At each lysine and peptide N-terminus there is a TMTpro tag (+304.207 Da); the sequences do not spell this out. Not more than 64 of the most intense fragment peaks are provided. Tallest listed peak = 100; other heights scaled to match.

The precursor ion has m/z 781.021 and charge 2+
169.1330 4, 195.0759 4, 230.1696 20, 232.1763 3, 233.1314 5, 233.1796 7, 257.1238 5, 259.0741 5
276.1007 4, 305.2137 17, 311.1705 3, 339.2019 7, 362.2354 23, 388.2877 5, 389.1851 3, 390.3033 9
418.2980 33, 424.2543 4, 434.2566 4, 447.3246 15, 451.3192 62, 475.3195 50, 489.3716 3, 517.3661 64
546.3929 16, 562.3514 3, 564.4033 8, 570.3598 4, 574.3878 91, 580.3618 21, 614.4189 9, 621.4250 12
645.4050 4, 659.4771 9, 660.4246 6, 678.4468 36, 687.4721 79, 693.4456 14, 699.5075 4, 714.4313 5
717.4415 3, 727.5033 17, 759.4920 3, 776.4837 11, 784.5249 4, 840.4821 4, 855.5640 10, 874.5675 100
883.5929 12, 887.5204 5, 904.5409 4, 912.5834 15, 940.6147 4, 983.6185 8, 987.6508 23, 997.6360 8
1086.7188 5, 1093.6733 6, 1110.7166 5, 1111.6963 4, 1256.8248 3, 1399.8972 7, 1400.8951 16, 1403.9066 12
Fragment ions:
451.32 y1 +K
564.40 y2 +I
621.43 y3 +G
678.45 y4 +G
874.57 y6 +PV
987.65 y7 +L
1086.72 y8 +V
362.24 b1 +G
475.32 b2 +L
574.39 b3 +V
687.47 b4 +L
784.52 b5 +P
883.59 b6 +V
940.61 b7 +G
997.64 b8 +G
1110.72 b9 +I
447.32 a2
546.39 a3
659.48 a4
311.17 int PVGG
424.25 int PVGGI
305.21 intact tag
Proposed peptide: GLVLPVGGIK (0.99)
Elemental formula: C61[13C]14H131N13[15N]4O17; Share of listed intensity explained: 60%; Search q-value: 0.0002; Source protein: Lon protease homolog 2, peroxisomal (Lonp2, Q9DBN5); Position in protein: 775-784; Protein's organism: Mus musculus; Neutral mass: 1560.027 Da

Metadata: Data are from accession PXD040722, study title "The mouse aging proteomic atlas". Species sampled: Mus musculus. Recorded for this sample: strain: C57BL/6J; genotype: wild type; mixed in run: ages 6, 15, 24 and 30 months. The protease here was trypsin. MS used: Orbitrap Fusion Lumos.